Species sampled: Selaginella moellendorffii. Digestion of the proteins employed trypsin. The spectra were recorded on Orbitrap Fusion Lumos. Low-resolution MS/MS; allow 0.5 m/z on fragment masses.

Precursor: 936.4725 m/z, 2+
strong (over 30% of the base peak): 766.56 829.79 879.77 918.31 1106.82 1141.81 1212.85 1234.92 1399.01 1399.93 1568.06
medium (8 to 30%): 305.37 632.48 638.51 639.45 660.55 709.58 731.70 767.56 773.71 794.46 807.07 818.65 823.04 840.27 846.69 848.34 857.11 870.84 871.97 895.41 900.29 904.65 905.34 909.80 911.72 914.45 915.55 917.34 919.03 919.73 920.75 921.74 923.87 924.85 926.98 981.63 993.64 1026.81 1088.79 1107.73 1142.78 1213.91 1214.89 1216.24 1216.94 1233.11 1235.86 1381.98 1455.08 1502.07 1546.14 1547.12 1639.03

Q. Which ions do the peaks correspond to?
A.
- 305.37: y3 +ASK
- 638.51: y6 +GYI
- 709.58: y7 +A
- 766.56: y8 +G
- 879.77: y9 +I
- 1026.81: y10 +M(ox)
- 1141.81: y11 +D
- 1212.85: y12 +A
- 1399.01: y13 +W
- 1546.14: y14 +F
- 773.71: y14^2
- 660.55: b6
- 731.70: b7 +A
- 846.69: b8 +D
- 993.64: b9 +M(ox)
- 1106.82: b10 +I
- 1234.92: b12 +GA
- 1455.08: b14 +GY
- 1568.06: b15 +I
- 1639.03: b16 +A
- 1088.79: b10-H2O
- 818.65: a8
- 767.56: y8+i
- 1107.73: b10+i
- 1142.78: y11+i
- 1213.91: y12+i
- 1235.86: b12+i
- 1399.93: y13+i
- 1547.12: y14+i

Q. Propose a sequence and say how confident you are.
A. GGLVFWADM(ox)IGAGYIASK
Estimated probability: 99%